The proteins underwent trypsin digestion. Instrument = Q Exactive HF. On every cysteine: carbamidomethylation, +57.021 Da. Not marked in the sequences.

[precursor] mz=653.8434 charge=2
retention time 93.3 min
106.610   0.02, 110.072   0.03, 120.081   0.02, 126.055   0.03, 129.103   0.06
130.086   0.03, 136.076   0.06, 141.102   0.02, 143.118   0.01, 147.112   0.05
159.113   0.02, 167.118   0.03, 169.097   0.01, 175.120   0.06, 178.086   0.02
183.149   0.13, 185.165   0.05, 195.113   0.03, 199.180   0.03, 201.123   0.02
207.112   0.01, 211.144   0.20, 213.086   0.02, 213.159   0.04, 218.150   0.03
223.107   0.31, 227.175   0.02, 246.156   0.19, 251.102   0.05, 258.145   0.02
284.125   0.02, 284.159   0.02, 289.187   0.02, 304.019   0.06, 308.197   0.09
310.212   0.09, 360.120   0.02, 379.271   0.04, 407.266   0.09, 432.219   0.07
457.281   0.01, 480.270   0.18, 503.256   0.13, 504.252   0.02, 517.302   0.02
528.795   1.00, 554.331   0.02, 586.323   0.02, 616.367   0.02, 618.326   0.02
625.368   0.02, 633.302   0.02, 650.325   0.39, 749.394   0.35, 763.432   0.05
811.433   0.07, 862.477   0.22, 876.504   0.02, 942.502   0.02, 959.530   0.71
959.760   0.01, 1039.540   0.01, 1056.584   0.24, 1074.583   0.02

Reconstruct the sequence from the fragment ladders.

The precursor ion (m/z 653.8434, charge 2+) has a neutral mass of 1305.672 Da.

y series, C-terminal end first, starting from the mass of water plus a proton (19.018):
y1 175.120: +156.102 = R
y2 246.156: +71.036 = A
y(n) 432.219: +186.063 = a gap (could be W, or A + D, or E + G, in either order)
y(n) 503.256: +71.037 = A
y(n) 650.325: +147.069 = F
y(n) 749.394: +99.069 = V
y(n) 862.477: +113.083 = L/I
y(n) 959.530: +97.053 = P
y(n) 1056.584: +97.054 = P
MH+ exceeds the last y ion by 250.10, corresponding to a gap (could be S + Y, in either order)

What the steps support is <gap 250.10>PPLVFA<gap 186.063>AR; they leave the rest open. Each L may be isoleucine.

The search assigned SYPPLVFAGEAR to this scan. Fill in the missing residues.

SY weighs 250.095, for the gap of 250.10.
GE weighs 186.064, for the gap of 186.063.
Peptide mass: 1305.672 Da (calculated).

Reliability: 99%
Ions assigned:
120.081 imm. F
136.076 imm. Y
167.118 internal PP-CO
175.120 y1
183.149 internal PL-CO
185.165 internal LV-CO
195.113 internal PP
211.144 internal PL
213.159 internal LV
223.107 a2
246.156 y2
251.102 b2
308.197 internal PPL
310.212 internal PLV
407.266 internal PPLV
432.219 y4
457.281 internal PLVF
480.270 y9++
503.256 y5
528.795 y10++
554.331 internal PPLVF
625.368 internal PPLVFA
633.302 y6-NH3
650.325 y6
749.394 y7
862.477 y8
942.502 y9-NH3
959.530 y9
1056.584 y10